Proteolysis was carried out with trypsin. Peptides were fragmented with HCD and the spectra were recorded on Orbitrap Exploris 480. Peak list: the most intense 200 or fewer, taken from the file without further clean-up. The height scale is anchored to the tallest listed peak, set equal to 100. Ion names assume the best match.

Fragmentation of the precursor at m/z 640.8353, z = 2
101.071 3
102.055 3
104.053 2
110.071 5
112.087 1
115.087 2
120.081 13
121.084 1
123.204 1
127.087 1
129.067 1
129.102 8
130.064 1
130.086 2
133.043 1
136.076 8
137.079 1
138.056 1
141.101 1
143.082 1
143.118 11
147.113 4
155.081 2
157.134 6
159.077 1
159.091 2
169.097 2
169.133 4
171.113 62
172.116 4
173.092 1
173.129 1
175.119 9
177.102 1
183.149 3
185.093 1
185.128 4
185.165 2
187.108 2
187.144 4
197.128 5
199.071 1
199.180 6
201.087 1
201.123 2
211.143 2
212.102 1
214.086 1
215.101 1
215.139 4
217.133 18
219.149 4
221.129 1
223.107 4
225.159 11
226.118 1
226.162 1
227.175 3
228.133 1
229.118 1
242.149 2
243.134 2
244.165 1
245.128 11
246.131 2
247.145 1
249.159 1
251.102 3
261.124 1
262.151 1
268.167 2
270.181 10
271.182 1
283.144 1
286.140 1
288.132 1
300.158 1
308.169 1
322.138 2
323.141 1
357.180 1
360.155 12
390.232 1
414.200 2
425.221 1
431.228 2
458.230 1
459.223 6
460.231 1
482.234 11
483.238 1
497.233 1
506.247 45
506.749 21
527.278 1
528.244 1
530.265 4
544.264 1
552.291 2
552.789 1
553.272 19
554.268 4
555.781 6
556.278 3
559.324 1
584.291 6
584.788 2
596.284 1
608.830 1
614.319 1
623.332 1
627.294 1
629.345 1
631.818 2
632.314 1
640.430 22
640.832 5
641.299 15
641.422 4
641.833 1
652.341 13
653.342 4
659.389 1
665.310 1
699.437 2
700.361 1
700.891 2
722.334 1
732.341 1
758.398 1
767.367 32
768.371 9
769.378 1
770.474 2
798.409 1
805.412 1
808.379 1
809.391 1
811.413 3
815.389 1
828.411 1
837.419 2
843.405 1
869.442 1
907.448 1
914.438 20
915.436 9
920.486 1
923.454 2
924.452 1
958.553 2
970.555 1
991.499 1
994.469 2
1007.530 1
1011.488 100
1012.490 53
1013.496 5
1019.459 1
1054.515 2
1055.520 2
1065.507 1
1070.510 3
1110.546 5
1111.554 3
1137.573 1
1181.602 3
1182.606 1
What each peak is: y1 +R 175.119 | y2 +S 262.151 | y4 +GY 482.234 | y5 +A 553.272 | y6 +V 652.341 | y7 +D 767.367 | y8 +F 914.438 | y9 +P 1011.488 | y9++ 506.247 | y10++ +V 555.781 | y11 +A 1181.602 | b2 +VA 171.113 | b3 +V 270.181 | y9-NH3 994.469 | a2 143.118 | prec++ 640.832 | internal AG-CO 101.071 | internal AG 129.067 | internal VP-CO 169.133 | internal VP 197.128 | internal PF-CO 217.133 | internal YS-CO 223.107 | internal VAG 228.133 | internal PF 245.128 | internal YS 251.102 | internal AVP 268.167 | internal DVA 286.140 | internal PFD 360.155 | internal VPFD 459.223 | imm. R-NH3 112.087 | imm. F 120.081 | imm. Y 136.076 | imm. F isotope 121.084 | imm. Y isotope 137.079 | b2 isotope 172.116 | internal PF isotope 246.131 | b3 isotope 271.182 | y4 isotope 483.238 | y9++ isotope 506.749 | y10++ isotope 556.278 | y6 isotope 653.342 | y7 isotope 768.371 | y7 2nd isotope 769.378 | y8 isotope 915.436 | y9 isotope 1012.490 | y9 2nd isotope 1013.496 | y11 isotope 1182.606
Sequences that fit:
#1 VAVPFDVAGYSR (confidence 0.99)
Theoretical neutral mass: 1279.6561 Da
Mass error: -0.0 ppm
Bond coverage: 10 of 11
Residues the ladder does not order: G9-Y10
Probably co-isolated: VDGQFYEIAEAPVLDKK [z=3] - y1 147.113 | b2 215.101 | y3 390.232 | y6 699.437 | y7 770.474 | y9 970.555